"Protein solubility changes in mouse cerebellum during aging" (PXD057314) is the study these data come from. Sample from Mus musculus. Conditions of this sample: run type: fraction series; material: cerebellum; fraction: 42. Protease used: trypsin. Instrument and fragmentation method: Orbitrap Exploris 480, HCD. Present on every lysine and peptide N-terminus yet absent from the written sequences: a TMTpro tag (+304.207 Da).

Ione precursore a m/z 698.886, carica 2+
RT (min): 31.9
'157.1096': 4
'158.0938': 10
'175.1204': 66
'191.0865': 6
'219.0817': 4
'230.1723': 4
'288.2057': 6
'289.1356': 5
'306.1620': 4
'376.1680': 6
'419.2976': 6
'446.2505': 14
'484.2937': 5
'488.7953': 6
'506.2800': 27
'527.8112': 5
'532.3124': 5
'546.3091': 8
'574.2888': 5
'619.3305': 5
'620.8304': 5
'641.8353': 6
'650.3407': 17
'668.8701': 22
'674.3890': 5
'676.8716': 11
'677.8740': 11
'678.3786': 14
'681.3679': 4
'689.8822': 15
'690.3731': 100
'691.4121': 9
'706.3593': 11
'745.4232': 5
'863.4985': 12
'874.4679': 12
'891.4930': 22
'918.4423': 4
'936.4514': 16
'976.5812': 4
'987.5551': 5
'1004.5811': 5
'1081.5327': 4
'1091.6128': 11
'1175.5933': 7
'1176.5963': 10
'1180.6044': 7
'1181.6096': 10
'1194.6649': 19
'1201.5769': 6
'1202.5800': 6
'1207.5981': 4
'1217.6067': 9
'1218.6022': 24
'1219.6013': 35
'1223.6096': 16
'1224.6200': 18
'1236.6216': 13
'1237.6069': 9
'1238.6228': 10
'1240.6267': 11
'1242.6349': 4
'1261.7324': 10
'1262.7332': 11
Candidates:
* RTEAELSMR, confident, 99%
PTMs: only the fixed ones
Molecular formula: C51[13C]7H102N16[15N]2O19S
Intensity explained: 50%
From protein: SRC kinase signaling inhibitor 1 (Srcin1, A0A571BG39)
Taxon: Mus musculus
Observed mass: 1395.757 Da
Explained peaks: 175.1204 (y1) | 306.1620 (y2) | 506.2800 (y4) | 706.3593 (y6) | 936.4514 (y8) | 691.4121 (b3) | 891.4930 (b5) | 446.2505 (b5++) | 1004.5811 (b6) | 1091.6128 (b7) | 546.3091 (b7++) | 157.1096 (y1-H2O) | 158.0938 (y1-NH3) | 289.1356 (y2-NH3) | 376.1680 (y3-NH3) | 918.4423 (y8-H2O) | 674.3890 (b3-NH3) | 745.4232 (b4-NH3) | 874.4679 (b5-NH3) | 987.5551 (b6-NH3) | 863.4985 (a5) | 976.5812 (a6) | 689.8822 (precursor-H2O++) | 690.3731 (precursor-NH3++) | 191.0865 (int. SM-CO) | 219.0817 (int. SM)